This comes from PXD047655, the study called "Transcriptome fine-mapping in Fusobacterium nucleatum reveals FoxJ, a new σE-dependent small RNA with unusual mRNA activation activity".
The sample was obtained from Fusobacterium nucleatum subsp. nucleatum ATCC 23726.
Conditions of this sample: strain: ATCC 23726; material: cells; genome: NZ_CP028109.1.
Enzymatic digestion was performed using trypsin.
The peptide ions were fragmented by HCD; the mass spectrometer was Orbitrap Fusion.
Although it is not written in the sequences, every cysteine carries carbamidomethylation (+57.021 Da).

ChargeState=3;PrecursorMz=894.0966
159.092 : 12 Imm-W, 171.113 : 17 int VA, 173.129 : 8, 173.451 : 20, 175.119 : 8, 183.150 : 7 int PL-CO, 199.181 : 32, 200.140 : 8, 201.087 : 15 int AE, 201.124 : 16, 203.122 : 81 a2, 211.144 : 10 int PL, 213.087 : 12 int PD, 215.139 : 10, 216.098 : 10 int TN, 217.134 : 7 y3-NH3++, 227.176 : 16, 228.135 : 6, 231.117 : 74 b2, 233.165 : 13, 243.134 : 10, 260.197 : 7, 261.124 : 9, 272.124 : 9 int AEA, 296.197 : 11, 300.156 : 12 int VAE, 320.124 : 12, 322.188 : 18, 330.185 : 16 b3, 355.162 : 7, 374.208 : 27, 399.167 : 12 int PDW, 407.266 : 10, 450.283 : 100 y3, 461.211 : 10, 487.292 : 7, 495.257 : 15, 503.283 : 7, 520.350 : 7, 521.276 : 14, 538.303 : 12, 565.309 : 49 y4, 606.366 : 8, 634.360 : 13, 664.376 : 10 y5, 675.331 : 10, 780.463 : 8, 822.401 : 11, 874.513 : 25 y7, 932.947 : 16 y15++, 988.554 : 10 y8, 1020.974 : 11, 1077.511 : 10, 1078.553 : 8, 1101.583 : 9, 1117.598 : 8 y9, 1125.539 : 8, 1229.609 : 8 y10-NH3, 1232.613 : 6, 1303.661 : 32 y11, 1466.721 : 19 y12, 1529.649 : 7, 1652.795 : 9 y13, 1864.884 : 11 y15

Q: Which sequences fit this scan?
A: VMVAEATNPDWYGEENPLVN[Deamidated]FRK (almost certain)